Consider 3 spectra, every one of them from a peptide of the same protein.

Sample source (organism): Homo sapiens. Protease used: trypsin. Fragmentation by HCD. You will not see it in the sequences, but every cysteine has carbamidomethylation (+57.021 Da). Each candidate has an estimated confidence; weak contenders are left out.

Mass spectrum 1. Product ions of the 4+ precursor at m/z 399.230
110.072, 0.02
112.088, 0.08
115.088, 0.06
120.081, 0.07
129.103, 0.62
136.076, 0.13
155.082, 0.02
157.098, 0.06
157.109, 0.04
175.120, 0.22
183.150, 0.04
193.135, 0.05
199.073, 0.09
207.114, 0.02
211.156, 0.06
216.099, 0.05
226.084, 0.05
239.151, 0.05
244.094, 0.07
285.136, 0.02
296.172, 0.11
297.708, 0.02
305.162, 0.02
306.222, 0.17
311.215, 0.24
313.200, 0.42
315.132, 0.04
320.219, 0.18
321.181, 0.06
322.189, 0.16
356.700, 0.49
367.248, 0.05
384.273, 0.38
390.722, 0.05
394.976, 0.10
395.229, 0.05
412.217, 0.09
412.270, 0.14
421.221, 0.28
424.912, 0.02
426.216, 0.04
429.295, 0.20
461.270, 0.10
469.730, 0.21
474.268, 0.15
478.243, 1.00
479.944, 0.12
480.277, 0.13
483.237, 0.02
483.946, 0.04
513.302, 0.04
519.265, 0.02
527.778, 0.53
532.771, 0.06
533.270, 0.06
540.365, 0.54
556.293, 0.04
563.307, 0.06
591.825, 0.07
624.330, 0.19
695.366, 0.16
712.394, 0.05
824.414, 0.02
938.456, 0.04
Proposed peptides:
  GVRVKVNEAYRFR (prob. 90%)
Fragment matches:
| m/z | ion |
|---|---|
| 112.088 | immonium R-NH3 |
| 120.081 | immonium F |
| 129.103 | a2 |
| 136.076 | immonium Y |
| 157.098 | b2 |
| 157.109 | y1-H2O |
| 175.120 | y1 |
| 216.099 | internal-NE-CO |
| 226.084 | internal-NE-H2O |
| 244.094 | internal-NE |
| 296.172 | b3-NH3 |
| 305.162 | y2-NH3 |
| 311.215 | b6-H2O^2 |
| 313.200 | b3 |
| 315.132 | internal-NEA |
| 320.219 | b6^2 |
| 321.181 | y4^2 |
| 322.189 | y2 |
| 356.700 | y5^2 |
| 384.273 | a4 |
| 394.976 | p-NH3^4 |
| 395.229 | p-NH3^4 iso1 |
| 412.217 | y6-H2O^2 |
| 412.270 | b4 |
| 421.221 | y6^2 |
| 424.912 | b11^3 |
| 469.730 | y7-NH3^2 |
| 478.243 | y7^2 |
| 479.944 | y11^3 |
| 480.277 | y11^3 iso1 |
| 519.265 | y8-NH3^2 |
| 527.778 | y8^2 |
| 540.365 | b5 |
| 591.825 | y9^2 |
| 624.330 | y4-NH3 |
| 695.366 | y5-NH3 |
| 712.394 | y5 |
| 824.414 | y6-NH3 |
| 938.456 | y7-NH3 |

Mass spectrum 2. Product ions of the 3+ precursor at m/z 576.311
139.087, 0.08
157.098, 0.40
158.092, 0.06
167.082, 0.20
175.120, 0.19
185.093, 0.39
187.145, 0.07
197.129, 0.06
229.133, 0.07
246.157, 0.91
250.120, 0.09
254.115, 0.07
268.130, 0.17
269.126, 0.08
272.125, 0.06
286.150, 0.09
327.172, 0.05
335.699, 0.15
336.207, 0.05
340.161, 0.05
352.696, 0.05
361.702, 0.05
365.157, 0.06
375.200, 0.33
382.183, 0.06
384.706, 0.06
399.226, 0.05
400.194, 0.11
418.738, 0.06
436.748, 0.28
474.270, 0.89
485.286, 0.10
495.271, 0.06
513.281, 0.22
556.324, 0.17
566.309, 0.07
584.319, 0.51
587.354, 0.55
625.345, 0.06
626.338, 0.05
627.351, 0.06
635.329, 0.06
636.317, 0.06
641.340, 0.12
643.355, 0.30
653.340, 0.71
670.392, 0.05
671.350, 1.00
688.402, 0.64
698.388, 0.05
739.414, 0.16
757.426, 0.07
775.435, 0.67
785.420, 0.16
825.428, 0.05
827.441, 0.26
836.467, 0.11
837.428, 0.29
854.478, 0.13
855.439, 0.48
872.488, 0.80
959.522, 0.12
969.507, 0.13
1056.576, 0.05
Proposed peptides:
  ERNLASPSPSTLVEAR (prob. 99%)
Fragment matches:
| m/z | ion |
|---|---|
| 157.098 | internal-SP-CO |
| 158.092 | y1-NH3 |
| 167.082 | internal-SP-H2O |
| 175.120 | y1 |
| 185.093 | internal-SP |
| 229.133 | y2-NH3 |
| 246.157 | y2 |
| 254.115 | internal-SPS-H2O |
| 269.126 | b2-NH3 |
| 272.125 | internal-SPS |
| 286.150 | b2 |
| 327.172 | b6-H2O^2 |
| 335.699 | y6-H2O^2 |
| 375.200 | y3 |
| 382.183 | b3-H2O |
| 384.706 | b7^2 |
| 399.226 | internal-PSTL |
| 400.194 | b3 |
| 436.748 | y8^2 |
| 474.270 | y4 |
| 485.286 | a4 |
| 495.271 | b4-H2O |
| 513.281 | b4 |
| 556.324 | a5 |
| 566.309 | b5-H2O |
| 584.319 | b5 |
| 587.354 | y5 |
| 643.355 | a6 |
| 653.340 | b6-H2O |
| 670.392 | y6-H2O |
| 671.350 | b6 |
| 688.402 | y6 |
| 757.426 | y7-H2O |
| 775.435 | y7 |
| 827.441 | a8 |
| 837.428 | b8-H2O |
| 854.478 | y8-H2O |
| 855.439 | b8 |
| 872.488 | y8 |
| 959.522 | y9 |
| 1056.576 | y10 |

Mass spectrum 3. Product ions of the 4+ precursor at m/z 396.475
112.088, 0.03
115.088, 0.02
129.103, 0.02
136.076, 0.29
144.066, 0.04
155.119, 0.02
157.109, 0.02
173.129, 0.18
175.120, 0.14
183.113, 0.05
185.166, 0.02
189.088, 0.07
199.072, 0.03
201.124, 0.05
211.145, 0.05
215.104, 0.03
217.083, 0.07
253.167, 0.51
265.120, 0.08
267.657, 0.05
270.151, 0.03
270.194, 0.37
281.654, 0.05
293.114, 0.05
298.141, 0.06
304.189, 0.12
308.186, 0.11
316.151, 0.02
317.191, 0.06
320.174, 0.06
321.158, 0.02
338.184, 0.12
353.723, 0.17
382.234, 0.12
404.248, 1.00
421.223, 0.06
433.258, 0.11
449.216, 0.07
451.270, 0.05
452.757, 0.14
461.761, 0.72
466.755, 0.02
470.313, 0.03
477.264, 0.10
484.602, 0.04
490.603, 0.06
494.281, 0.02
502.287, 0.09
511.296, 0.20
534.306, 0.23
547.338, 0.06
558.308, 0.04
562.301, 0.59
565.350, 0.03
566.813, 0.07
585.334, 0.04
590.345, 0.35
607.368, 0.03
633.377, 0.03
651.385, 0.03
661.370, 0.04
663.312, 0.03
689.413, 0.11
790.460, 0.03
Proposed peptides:
  LRYEVDTVLRYR (prob. 99%)
Fragment matches:
| m/z | ion |
|---|---|
| 112.088 | immonium R-NH3 |
| 136.076 | immonium Y |
| 157.109 | y1-H2O |
| 173.129 | internal-TV-CO |
| 175.120 | y1 |
| 183.113 | internal-TV-H2O |
| 189.088 | internal-DT-CO |
| 199.072 | internal-DT-H2O |
| 201.124 | internal-TV |
| 215.104 | internal-VD |
| 217.083 | internal-DT |
| 253.167 | b2-NH3 |
| 265.120 | internal-YE-CO |
| 270.194 | b2 |
| 281.654 | b4^2 |
| 293.114 | internal-YE |
| 298.141 | internal-VDT-H2O |
| 304.189 | y4^2 |
| 316.151 | internal-VDT |
| 320.174 | y2-H2O |
| 321.158 | y2-NH3 |
| 338.184 | y2 |
| 353.723 | y5^2 |
| 404.248 | y6^2 |
| 433.258 | b3 |
| 449.216 | internal-RYE |
| 452.757 | y7-H2O^2 |
| 461.761 | y7^2 |
| 470.313 | internal-TVLR |
| 477.264 | y3-NH3 |
| 490.603 | y11^3 |
| 494.281 | y3 |
| 502.287 | y8-H2O^2 |
| 511.296 | y8^2 |
| 534.306 | a4 |
| 562.301 | b4 |
| 566.813 | y9-H2O^2 |
| 590.345 | y4-NH3 |
| 607.368 | y4 |
| 633.377 | a5 |
| 661.370 | b5 |
| 689.413 | y5-NH3 |
| 790.460 | y6-NH3 |

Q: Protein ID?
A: Brevican core protein (BCAN, Q96GW7).

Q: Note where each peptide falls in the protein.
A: GVRVKVNEAYRFR (95-107), ERNLASPSPSTLVEAR (548-563), LRYEVDTVLRYR (832-843).

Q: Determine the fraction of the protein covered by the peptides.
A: 41 of 911 residues; coverage 5%.